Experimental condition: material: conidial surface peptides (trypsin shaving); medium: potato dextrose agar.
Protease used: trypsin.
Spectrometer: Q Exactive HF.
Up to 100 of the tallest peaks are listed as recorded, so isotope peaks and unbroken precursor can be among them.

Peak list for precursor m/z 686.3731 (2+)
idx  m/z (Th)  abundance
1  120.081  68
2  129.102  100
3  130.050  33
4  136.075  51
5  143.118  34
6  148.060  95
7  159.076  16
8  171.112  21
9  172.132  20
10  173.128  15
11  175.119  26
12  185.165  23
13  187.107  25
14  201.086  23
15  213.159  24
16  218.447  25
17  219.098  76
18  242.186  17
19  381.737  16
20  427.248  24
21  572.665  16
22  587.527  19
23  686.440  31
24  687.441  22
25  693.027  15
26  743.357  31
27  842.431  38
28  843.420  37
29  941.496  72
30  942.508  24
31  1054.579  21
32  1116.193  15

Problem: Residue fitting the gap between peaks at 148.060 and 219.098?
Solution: Taking the difference yields 71.038, in agreement with alanine (A), residue mass 71.037.

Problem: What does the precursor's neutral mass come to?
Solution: 1370.732 Da, where the mass equals 2 times (m/z − 1.00728).

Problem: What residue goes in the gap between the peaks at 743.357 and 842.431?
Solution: The separation is 99.074, consistent with valine (V) at residue mass 99.068.

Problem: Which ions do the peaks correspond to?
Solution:
  130.050 y1-H2O
  143.118 internal-VA-CO
  148.060 y1
  171.112 internal-VA
  185.165 internal-VL-CO
  201.086 y2-H2O
  213.159 internal-VL
  219.098 y2
  242.186 b2
  743.357 b7
  842.431 b8
  941.496 b9
  1054.579 b10

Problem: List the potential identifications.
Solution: LKDDGVDVVLVAE
Confidence: very high, 99%

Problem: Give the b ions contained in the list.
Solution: b2, b7, b8, b9 and b10.

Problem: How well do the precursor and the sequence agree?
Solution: That is an error of +1.7 ppm, since the calculated m/z is 686.3719.